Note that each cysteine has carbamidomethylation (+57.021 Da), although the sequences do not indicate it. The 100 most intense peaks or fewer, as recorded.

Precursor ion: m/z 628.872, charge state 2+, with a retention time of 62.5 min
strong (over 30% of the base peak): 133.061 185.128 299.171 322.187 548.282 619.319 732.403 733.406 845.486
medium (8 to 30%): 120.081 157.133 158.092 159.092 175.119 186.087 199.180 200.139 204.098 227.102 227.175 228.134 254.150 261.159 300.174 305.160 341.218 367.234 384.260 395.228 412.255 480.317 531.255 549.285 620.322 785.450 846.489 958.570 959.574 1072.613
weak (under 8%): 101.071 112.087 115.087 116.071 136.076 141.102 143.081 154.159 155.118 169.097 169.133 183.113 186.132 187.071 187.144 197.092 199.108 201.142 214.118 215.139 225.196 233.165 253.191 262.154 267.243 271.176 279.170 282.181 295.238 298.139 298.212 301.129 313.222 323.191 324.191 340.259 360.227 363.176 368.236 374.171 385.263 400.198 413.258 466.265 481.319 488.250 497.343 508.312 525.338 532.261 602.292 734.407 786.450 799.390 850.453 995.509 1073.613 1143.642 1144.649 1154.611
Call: LANLLLAPEFR, probability 99%
Theoretical neutral mass: 1255.7289 Da | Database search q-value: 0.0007 | Specificity: one end was not made by the enzyme
Fragment assignments: Imm-R-NH3 = 112.087; Imm-F = 120.081; int. AP-CO = 141.102; a2 = 157.133; y1-NH3 = 158.092; int. AP = 169.097; y1 = 175.119; b2 = 185.128; int. AN = 186.087; b2 isotope = 186.132; int. PE-CO = 199.108; int. LL-CO = 199.180; int. NL-CO = 200.139; int. NL-CO isotope = 201.142; int. PE = 227.102; int. LL = 227.175; int. NL = 228.134; a3 = 271.176; int. LAP = 282.181; int. APE = 298.139; int. LLA = 298.212; b3 = 299.171; b3 isotope = 300.174; y2-NH3 = 305.160; y2 = 322.187; y2 isotope = 323.191; int. LLL = 340.259; int. NLL = 341.218; int. PEF = 374.171; a4 = 384.260; a4 isotope = 385.263; b4-NH3 = 395.228; b4 = 412.255; b4 isotope = 413.258; a5 = 497.343; b5-NH3 = 508.312; b5 = 525.338; y4-NH3 = 531.255; y4-NH3 isotope = 532.261; y4 = 548.282; y4 isotope = 549.285; y5-NH3 = 602.292; y5 = 619.319; y5 isotope = 620.322; y6 = 732.403; y6 isotope = 733.406; y6 2nd isotope = 734.407; y7 = 845.486; y7 isotope = 846.489; y8 = 958.570; y8 isotope = 959.574; y9 = 1072.613; y9 isotope = 1073.613; y10 = 1143.642

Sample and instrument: The biological material was derived from Synechococcus elongatus PCC 7942 = FACHB-805. Digestion enzyme: trypsin. Acquisition instrument: Q Exactive.